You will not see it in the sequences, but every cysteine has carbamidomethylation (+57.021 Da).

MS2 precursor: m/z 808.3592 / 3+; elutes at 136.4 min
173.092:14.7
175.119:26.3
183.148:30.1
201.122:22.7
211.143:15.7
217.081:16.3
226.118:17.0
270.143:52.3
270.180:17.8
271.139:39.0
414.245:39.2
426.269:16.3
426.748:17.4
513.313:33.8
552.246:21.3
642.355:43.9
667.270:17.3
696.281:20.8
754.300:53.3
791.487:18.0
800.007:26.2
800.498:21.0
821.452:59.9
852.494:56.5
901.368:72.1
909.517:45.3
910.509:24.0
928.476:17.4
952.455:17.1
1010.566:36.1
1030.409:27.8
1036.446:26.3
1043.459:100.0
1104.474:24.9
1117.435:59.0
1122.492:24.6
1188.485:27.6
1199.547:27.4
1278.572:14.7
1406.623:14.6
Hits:
#1 IKSGEEDFESLASQ[Deamidated]FSDCSSAK [probable]
Modifications: deamidation on Q14
Formula: C101H155N25O42S
Calculated mass: 2422.0482 Da
Error: +3.1 ppm
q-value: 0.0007
Order not shown by the fragments: I1-S10, C18-K22
Fragment annotation: [(201.122, "y2-17"), (552.246, "y5"), (667.270, "y6"), (754.300, "y7"), (901.368, "y8"), (1030.409, "y9"), (1104.474, "b10-18"), (1117.435, "y10"), (1122.492, "b10"), (1188.485, "y11")]

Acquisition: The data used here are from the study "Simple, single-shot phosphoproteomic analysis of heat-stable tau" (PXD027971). Organisms in this study: Macaca mulatta and Rattus norvegicus. enzyme=trypsin. Instrument | Q Exactive.